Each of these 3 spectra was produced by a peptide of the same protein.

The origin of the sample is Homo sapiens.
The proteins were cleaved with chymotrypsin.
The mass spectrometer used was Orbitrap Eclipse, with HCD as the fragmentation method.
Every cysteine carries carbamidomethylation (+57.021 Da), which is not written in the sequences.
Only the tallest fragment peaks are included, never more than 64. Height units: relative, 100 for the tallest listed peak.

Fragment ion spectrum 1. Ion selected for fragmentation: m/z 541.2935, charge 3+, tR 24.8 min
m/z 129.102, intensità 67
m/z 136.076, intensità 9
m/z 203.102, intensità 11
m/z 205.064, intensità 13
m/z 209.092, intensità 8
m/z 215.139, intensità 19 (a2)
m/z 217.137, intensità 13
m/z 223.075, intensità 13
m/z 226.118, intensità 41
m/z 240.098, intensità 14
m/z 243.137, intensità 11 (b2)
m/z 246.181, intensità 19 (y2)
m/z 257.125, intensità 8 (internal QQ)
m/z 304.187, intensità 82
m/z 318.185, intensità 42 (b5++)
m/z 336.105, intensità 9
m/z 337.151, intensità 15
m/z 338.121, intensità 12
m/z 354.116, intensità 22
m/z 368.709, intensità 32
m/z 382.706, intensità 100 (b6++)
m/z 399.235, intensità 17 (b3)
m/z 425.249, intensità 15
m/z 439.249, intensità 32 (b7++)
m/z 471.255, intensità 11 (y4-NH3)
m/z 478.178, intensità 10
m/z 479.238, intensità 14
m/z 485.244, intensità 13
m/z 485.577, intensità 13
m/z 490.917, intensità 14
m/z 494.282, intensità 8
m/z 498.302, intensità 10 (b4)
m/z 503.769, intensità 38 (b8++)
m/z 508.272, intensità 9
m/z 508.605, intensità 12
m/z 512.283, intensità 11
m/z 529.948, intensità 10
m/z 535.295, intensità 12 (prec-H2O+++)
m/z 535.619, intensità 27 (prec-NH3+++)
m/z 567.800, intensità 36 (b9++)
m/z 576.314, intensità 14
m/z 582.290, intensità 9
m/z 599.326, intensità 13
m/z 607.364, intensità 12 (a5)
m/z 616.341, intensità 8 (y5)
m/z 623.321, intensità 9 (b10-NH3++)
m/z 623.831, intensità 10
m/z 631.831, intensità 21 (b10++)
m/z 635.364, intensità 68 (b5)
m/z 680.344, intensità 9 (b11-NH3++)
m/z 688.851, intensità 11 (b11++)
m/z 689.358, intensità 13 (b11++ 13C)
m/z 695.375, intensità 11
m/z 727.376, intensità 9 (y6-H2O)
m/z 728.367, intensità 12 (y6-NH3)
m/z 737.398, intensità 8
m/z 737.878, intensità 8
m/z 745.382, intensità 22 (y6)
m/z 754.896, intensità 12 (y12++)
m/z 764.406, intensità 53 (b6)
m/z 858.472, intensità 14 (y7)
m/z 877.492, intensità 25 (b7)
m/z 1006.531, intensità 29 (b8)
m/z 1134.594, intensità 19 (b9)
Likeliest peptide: IERVHELEQQNKV [0.99]

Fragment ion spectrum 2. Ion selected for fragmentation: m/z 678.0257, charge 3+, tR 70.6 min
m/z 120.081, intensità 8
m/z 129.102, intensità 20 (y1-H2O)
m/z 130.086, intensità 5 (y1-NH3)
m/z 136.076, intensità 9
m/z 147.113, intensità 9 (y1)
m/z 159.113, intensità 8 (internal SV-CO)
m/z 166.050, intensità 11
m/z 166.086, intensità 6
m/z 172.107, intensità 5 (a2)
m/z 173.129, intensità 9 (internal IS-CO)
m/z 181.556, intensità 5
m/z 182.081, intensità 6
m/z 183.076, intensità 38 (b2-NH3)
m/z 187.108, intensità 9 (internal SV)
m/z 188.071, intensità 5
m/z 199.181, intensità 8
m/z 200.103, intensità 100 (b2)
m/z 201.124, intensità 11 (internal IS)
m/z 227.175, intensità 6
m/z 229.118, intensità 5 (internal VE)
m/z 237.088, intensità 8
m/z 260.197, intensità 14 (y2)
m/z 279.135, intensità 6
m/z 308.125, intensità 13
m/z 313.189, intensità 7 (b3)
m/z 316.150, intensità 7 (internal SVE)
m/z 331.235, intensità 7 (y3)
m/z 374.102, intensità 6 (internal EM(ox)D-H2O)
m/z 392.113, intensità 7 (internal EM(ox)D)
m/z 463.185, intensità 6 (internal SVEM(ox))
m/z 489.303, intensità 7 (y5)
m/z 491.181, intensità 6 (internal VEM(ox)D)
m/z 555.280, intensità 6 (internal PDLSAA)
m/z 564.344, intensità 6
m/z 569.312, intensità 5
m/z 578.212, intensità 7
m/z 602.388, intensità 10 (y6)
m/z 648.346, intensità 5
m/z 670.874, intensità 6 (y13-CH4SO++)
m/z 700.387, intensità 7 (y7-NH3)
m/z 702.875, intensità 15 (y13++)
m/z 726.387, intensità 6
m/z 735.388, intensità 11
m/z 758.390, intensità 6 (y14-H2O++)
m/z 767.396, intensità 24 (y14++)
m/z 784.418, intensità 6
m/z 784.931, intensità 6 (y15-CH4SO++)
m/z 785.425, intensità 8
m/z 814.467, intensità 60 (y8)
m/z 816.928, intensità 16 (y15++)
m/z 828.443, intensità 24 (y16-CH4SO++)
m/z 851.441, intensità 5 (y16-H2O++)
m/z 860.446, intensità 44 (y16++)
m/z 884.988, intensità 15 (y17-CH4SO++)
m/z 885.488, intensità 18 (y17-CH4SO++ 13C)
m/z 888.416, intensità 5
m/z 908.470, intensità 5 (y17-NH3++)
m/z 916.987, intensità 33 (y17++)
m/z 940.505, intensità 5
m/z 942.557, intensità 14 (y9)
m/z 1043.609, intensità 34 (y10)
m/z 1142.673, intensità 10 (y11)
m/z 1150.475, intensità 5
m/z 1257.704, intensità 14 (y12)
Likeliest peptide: AQISVEM(ox)DVTKPDLSAALK [0.99]

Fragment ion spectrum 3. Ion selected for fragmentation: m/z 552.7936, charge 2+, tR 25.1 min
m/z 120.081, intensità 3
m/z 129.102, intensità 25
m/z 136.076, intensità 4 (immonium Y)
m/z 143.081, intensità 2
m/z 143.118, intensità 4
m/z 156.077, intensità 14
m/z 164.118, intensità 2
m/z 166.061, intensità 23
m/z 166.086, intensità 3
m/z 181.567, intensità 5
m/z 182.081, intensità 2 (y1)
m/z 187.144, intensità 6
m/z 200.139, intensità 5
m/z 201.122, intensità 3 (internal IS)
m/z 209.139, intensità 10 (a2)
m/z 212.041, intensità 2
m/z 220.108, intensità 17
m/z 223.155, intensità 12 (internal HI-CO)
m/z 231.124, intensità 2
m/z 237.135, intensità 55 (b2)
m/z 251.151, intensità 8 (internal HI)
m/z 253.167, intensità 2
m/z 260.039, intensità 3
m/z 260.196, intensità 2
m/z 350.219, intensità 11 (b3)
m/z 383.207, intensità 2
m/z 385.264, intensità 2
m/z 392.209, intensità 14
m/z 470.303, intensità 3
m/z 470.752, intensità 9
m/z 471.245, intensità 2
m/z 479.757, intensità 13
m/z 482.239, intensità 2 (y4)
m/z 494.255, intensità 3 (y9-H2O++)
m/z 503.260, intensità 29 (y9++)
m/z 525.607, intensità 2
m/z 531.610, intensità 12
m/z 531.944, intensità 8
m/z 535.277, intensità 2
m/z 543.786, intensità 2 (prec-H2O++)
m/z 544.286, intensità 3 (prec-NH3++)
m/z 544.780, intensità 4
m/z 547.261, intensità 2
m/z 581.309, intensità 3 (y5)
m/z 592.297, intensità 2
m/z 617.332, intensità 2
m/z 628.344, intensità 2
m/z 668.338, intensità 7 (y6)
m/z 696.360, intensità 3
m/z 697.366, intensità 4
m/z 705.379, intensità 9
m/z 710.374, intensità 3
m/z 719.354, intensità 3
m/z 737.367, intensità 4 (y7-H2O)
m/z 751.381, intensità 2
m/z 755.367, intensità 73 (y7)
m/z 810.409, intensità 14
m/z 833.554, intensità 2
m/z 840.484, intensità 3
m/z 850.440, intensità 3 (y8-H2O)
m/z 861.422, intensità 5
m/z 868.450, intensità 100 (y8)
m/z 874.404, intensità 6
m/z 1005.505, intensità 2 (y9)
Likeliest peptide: VHISSVRSGY [0.99]

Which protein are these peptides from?
Neurofilament light polypeptide (NEFL, P07196).

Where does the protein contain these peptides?
VHISSVRSGY (24-33), IERVHELEQQNKV (105-117), AQISVEMDVTKPDLSAALK (241-259).

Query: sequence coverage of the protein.
The coverage comes to 42 of 543 residues, or 8%.